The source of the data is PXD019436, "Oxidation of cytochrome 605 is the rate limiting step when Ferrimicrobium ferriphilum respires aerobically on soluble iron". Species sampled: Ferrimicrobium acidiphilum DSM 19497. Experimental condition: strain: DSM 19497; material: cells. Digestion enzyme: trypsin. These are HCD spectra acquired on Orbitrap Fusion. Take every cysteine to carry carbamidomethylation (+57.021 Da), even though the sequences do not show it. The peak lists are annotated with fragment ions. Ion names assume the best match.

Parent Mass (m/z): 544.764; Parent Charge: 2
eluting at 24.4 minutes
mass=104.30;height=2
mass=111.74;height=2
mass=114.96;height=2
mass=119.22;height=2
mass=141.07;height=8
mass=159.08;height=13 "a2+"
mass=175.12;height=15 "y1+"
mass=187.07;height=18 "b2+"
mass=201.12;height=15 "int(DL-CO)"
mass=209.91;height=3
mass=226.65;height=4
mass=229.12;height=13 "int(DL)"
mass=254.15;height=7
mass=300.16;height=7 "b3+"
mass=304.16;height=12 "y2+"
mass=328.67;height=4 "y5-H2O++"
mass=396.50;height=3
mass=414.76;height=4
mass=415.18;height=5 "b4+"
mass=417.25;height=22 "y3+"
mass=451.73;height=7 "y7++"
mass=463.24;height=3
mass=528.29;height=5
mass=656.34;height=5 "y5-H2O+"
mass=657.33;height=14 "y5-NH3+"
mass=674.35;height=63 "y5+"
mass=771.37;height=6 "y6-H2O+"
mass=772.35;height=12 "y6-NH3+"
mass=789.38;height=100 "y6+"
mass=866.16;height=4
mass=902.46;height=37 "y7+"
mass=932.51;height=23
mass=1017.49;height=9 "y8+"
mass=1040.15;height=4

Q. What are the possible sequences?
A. ADLN[+0.9840]QELER (almost certain)

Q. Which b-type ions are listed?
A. b2, b3 and b4.

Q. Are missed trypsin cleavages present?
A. Count: 0.